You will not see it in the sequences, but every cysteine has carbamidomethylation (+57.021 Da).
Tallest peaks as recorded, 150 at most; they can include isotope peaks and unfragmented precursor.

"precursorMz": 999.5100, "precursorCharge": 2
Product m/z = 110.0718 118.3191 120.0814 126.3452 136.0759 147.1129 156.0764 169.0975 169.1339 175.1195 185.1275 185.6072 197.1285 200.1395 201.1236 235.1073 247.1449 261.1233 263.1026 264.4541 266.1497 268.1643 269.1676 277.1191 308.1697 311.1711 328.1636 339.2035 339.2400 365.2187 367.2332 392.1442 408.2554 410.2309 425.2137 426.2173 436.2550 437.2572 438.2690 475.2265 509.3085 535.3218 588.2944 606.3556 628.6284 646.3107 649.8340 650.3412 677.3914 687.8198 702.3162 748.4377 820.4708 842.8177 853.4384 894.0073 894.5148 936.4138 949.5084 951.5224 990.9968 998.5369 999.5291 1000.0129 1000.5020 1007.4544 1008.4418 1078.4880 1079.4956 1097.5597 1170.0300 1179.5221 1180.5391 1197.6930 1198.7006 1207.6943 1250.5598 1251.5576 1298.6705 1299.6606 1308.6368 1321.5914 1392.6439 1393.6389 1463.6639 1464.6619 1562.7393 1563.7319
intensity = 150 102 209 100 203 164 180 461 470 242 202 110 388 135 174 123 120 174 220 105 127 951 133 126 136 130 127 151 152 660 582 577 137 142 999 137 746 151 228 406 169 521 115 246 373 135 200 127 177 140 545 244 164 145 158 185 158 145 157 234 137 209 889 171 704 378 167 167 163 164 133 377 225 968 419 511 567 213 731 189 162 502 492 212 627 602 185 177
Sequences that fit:
1. PAPVAVAAAATAAAYGGYPTAH (99%)
Modified residues: none; Formula: C91H136N24O27; Explained intensity: 56%; Bond coverage: 16 of 21; Source protein: Zinc finger RNA-binding protein (ZFR, Q96KR1); Residues: 92-113; Taxon: Homo sapiens; Precursor neutral mass: 1997.005 Da; Residues the ladder does not order: P1-A2, A14-Y15, G16-Y18, T20-A21
Fragment annotation: 425.21 = y4; 268.16 = internal APV; 436.26 = b5; 365.22 = b4; 1463.66 = y16; 1464.66 = y16 isotope; 367.23 = internal PVAV; 1250.56 = y13; 702.32 = y7; 535.32 = b6; 1321.59 = y14; 1392.64 = y15; 169.13 = internal PV-CO; 169.10 = b2; 197.13 = internal PV; 1007.45 = y10; 1179.52 = y12; 606.36 = b7; 748.44 = b9; 438.27 = internal PVAVA; 1251.56 = y13 isotope; 1393.64 = y15 isotope; 136.08 = imm. Y; 1562.74 = y17; 156.08 = y1; 677.39 = b8; 1563.73 = y17 isotope; 261.12 = internal YP; 509.31 = internal PVAVAA; 1078.49 = y11; 1079.50 = y11 isotope; 339.20 = internal APVA; 437.26 = b5 isotope; 110.07 = imm. H; 936.41 = y9; 687.82 = y15-H2O^2; 408.26 = a5; 991.00 = precursor-NH3^2; 426.22 = y4 isotope; 269.17 = internal APV isotope; 328.16 = y3; 266.15 = b3; 235.11 = internal AY

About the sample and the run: The sample is from Homo sapiens. Recorded for this sample: material: formalin-fixed paraffin-embedded tumor tissue; clinical group: diffuse large B-cell lymphoma; mixed: patient tumor and super-SILAC cell line standard; extract: tryptic peptides, strong anion exchange fractionation. Precursor fragmentation: HCD.